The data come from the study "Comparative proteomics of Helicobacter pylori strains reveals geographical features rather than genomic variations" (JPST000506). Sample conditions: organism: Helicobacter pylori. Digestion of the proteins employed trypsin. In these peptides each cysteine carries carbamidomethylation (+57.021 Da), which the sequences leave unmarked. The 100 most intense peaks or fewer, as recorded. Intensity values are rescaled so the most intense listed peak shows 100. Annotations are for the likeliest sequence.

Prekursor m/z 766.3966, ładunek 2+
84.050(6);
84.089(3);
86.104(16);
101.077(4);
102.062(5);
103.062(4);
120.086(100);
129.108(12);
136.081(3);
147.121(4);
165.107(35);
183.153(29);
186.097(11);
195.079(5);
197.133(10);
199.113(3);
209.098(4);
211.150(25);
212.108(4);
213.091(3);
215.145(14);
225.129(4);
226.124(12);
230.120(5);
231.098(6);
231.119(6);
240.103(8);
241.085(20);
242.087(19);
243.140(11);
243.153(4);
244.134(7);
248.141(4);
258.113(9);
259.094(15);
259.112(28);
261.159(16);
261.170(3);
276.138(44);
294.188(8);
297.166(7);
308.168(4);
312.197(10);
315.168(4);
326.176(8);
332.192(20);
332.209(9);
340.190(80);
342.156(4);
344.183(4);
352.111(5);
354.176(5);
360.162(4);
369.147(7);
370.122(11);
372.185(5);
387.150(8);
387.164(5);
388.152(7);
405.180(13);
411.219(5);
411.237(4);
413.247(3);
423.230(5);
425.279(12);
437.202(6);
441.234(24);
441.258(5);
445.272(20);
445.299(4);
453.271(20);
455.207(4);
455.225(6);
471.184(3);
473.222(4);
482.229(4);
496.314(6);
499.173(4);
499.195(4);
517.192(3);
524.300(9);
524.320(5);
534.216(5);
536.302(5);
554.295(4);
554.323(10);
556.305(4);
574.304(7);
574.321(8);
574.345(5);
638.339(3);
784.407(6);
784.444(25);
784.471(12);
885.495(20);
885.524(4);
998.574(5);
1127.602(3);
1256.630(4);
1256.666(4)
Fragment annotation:
  261.159 y2+ +NK
  332.192 y3+ +A
  445.272 y4+ +I
  574.321 y5+ +E
  784.444 y7+ +PI
  885.495 y8+ +T
  998.574 y9+ +I
  1127.602 y10+ +E
  1256.666 y11+ +E
  276.138 b2+ +FQ
  405.180 b3+ +E
  534.216 b4+ +E
  243.140 y2-H2O+
  244.134 y2-NH3+
  315.168 y3-NH3+
  556.305 y5-H2O+
  258.113 b2-H2O+
  259.112 b2-NH3+
  387.164 b3-H2O+
  517.192 b4-NH3+
  248.141 a2+
  340.190 internal PIE
  344.183 internal EIT
  387.150 internal QEE
  425.279 internal ITPI
  441.234 internal EITP
  453.271 internal PIEI
  473.222 internal EEIT
  524.300 internal PIEIA
  638.339 internal PIEIAN
Interpretation: FQEEITPIEIANK - 0.99
Modified residues: none | Elemental formula: C69H110N16O23 | Calculated mass: 1530.7930 Da | Mass error: -9.3 ppm | Matched intensity: 40% | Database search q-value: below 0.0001 | Measured neutral mass: 1530.779 Da